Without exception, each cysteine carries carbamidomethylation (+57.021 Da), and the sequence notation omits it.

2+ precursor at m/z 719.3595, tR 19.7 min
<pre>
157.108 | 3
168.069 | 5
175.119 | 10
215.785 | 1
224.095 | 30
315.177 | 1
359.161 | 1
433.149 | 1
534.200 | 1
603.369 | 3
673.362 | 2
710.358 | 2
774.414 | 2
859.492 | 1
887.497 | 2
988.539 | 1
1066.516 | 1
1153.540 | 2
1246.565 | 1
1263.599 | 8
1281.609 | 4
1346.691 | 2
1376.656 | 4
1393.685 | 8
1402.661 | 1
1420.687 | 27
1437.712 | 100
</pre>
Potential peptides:
* RQSTSLTLTCDR: secure, 99%
Monoisotopic mass: 1436.7042 Da
Precursor mass error: +0.2 ppm
Matched intensity: 62%
Protein match: Neutrophilic granule protein (Ngp, O08692)
Organism: Mus musculus
Neutral mass: 1436.704 Da
Ion assignments: 1437.712 (parent), 175.119 (y_1), 1263.599 (b_11), 1281.609 (y_11), 157.108 (y_1-H2O), 1153.540 (y_10), 887.497 (b_8), 774.414 (b_7), 710.358 (parent-H2O^2), 673.362 (b_6), 1066.516 (y_9), 1246.565 (b_11-NH3), 534.200 (y_4-NH3), 988.539 (b_9), 433.149 (y_3-NH3)

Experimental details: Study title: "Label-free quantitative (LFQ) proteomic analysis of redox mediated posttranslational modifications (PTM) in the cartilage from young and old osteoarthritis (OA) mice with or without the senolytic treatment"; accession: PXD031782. The sample was taken from Mus musculus. Sample conditions: strain: C57BL/6; material: knee joint cartilage; health: osteoarthritis (anterior cruciate ligament transection). The enzyme used for digestion was trypsin. Instrument for these spectra: Q Exactive HF.